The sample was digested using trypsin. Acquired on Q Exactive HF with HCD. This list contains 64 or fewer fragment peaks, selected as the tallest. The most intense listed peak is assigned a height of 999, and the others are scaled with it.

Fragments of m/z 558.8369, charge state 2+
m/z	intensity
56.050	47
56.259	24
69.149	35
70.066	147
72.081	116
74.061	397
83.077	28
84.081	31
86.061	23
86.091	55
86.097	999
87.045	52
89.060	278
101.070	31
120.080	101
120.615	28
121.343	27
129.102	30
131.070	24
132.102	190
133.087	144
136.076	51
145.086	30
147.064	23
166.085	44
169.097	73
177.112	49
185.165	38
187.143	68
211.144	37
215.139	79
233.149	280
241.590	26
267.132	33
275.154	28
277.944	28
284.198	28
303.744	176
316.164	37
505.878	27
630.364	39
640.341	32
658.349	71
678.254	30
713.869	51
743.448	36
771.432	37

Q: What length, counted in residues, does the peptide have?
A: 11 amino acid residues.

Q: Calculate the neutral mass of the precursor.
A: It comes to 1115.659 Da, via (m/z − 1.00728) × 2.

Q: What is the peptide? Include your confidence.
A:
  IPAFTAGLLTL (99%)

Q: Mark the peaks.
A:
m/z 70.066: imm. P
m/z 74.061: imm. T
m/z 86.097: imm. L/I
m/z 120.080: imm. F
m/z 132.102: y1
m/z 169.097: int. PA
m/z 211.144: b2
m/z 215.139: y2-18
m/z 233.149: y2
m/z 284.198: int. GLL
m/z 316.164: int. PAF
m/z 630.364: a7
m/z 640.341: b7-18
m/z 658.349: b7
m/z 743.448: a8
m/z 771.432: b8